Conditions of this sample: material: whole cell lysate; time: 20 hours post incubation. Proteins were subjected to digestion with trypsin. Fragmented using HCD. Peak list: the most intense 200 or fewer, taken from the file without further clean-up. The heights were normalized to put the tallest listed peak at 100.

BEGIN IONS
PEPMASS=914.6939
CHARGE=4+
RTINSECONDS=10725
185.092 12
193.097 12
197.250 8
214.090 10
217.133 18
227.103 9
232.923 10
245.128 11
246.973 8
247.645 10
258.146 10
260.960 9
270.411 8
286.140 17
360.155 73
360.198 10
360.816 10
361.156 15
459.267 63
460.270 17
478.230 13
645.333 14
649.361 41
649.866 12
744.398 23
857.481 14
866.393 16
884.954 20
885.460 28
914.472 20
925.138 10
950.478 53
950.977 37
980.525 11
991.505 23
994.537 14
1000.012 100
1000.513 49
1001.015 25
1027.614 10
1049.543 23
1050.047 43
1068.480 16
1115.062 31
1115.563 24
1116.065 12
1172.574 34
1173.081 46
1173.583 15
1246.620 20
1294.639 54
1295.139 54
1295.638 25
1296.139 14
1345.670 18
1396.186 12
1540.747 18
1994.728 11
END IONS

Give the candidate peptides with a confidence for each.
GYKEEGTTTTPFDMVVMNELDRFHLVADVANR, probability 99%

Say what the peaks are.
{"360.20": "y3+", "459.27": "y4+", "645.33": "y6+", "744.40": "y7+", "857.48": "y8+", "994.54": "y9+", "649.36": "y11++", "884.95": "y15++", "950.48": "y16++", "1000.01": "y17++", "1049.54": "y18++", "1115.06": "y19++", "1172.57": "y20++", "1294.64": "y22++", "478.23": "b4+", "866.39": "b8+", "1068.48": "b10+", "991.51": "y17-NH3++", "193.10": "a2+", "217.13": "internal PF-CO", "245.13": "internal PF", "258.15": "internal KE", "286.14": "internal VAD", "360.16": "internal PFD", "361.16": "internal PFD M+1", "460.27": "y4+ M+1", "649.87": "y11++ M+1", "885.46": "y15++ M+1", "950.98": "y16++ M+1", "1000.51": "y17++ M+1", "1001.02": "y17++ M+2", "1050.05": "y18++ M+1", "1115.56": "y19++ M+1", "1116.07": "y19++ M+2", "1173.08": "y20++ M+1", "1173.58": "y20++ M+2", "1295.14": "y22++ M+1", "1295.64": "y22++ M+2", "1296.14": "y22++ M+3"}

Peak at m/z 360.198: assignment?
The peak at m/z 360.198 comes from y3+, that is, the last 3 residues (ANR), charge 1+.

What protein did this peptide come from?
Probable phosphoketolase (CT1524, Q8KCA0), residues 717 to 748.

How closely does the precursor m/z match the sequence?
m/z (calc) = 914.6934; error = +0.5 ppm.

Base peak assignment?
m/z: 1000.012 | Ion: y17++ | Description: the last 17 residues (VMNELDRFHLVADVANR), charge 2+